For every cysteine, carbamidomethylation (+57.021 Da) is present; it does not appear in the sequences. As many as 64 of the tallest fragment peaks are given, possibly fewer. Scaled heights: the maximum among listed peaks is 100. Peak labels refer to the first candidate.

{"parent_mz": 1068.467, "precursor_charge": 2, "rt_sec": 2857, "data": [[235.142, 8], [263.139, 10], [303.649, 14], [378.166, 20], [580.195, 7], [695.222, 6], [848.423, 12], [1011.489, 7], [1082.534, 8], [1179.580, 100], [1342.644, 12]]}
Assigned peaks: y(7) (848.423); y(8) +Y (1011.489); y(9) +A (1082.534); y(10) +P (1179.580); y(11) +Y (1342.644); b(2) +VY (263.139); b(3) +D (378.166); a(2) (235.142)
Sequence: VYDADDDYPAYCVETALR
Probability correct: 90%
Formula: C93H134N22O34S | Theoretical neutral mass: 2134.9154 Da | Matched intensity: 87% | Backbone bonds with an ion: 7 of 17 | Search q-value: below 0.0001 | Taxon: Amycolatopsis mediterranei

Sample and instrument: Derived from Amycolatopsis mediterranei S699. Sample conditions: material: cells. Proteolysis: trypsin. Run on Q Exactive.